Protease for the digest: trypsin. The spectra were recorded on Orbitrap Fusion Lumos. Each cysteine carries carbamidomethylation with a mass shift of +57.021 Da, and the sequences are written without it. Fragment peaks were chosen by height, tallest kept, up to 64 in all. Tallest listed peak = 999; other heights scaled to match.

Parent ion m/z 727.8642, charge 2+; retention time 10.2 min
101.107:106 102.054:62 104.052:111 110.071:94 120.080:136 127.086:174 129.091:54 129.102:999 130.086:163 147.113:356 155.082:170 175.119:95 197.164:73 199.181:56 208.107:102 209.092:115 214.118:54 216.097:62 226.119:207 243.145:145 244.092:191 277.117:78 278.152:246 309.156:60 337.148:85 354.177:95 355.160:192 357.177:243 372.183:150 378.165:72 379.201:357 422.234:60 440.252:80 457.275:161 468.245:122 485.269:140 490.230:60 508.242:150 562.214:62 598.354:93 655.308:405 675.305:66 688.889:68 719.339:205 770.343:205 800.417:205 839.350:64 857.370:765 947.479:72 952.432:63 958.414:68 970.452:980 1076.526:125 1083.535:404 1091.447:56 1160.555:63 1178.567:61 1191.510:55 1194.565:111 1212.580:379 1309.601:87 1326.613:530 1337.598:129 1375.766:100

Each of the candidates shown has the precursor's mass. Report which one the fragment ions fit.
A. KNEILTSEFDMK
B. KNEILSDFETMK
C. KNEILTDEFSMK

B
The b and y ions that match come to 11 for A, 18 for B and 11 for C.

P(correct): 0.99
Identified fragments: 147.113 y1, 278.152 y2, 379.201 y3, 508.242 y4, 655.308 y5, 770.343 y6, 857.370 y7, 970.452 y8, 1083.535 y9, 1212.580 y10, 1326.613 y11, 243.145 b2, 372.183 b3, 485.269 b4, 598.354 b5, 800.417 b7, 947.479 b8, 1076.526 b9, 129.102 y1-H2O, 130.086 y1-NH3, 490.230 y4-H2O, 839.350 y7-H2O, 952.432 y8-H2O, 1194.565 y10-H2O, 1309.601 y11-NH3, 226.119 b2-NH3, 354.177 b3-H2O, 355.160 b3-NH3, 468.245 b4-NH3, 1160.555 b10-NH3, 101.107 a1, 457.275 a4, 719.339 parent-NH3++, 216.097 internal NE-CO, 244.092 internal NE, 277.117 internal FE, 357.177 internal NEI, 378.165 internal FET, 102.054 immonium E, 104.052 immonium M, 120.080 immonium F